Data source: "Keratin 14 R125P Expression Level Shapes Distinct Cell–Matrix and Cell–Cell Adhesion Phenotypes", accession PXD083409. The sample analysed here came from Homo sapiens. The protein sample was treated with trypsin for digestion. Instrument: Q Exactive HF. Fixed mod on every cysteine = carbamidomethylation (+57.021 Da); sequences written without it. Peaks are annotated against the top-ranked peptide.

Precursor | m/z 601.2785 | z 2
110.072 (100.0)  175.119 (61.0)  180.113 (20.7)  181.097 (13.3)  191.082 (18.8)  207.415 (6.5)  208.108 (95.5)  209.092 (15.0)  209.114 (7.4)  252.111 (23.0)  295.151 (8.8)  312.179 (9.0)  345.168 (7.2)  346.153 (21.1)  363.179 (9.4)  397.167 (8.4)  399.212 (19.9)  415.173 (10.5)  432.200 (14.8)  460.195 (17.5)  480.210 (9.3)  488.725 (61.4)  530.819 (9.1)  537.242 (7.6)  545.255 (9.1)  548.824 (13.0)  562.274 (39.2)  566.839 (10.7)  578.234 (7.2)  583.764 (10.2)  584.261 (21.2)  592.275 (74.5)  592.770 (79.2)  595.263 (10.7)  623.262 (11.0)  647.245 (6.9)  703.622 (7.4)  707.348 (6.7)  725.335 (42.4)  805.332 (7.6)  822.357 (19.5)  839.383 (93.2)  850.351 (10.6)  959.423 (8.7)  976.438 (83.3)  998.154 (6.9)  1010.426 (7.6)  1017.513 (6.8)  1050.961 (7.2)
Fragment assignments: 175.119 y1 +R | 312.179 y2 +H | 399.212 y3 +S | 562.274 y4 +Y | 725.335 y5 +Y | 839.383 y6 +N | 976.438 y7 +H | 488.725 y7^2 | 363.179 b3 +QPH | 295.151 y2-17 | 822.357 y6-17 | 959.423 y7-17 | 480.210 y7-17^2 | 208.108 b2-18 | 209.092 b2-17 | 345.168 b3-18 | 346.153 b3-17 | 460.195 b4-17 | 623.262 b5-17 | 592.275 precursor-18^2 | 592.770 precursor-17^2 | 252.111 internal HN | 415.173 internal HNY | 578.234 internal HNYY | 110.072 imm(H) | 209.114 b2-18 M+1
Assignment: QPHNYYSHR
Reliability: near certain
Alternative assignments: none
PTMs: none
Formula: C53H72N18O15
Theoretical neutral mass: 1200.5425 Da
Precursor error: -0.0 ppm
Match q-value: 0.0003
Source protein: Laminin subunit beta-3 (LAMB3, Q13751)
Protein positions: 73-81
Organism: Homo sapiens
Stretches of unproven order: Q1-P2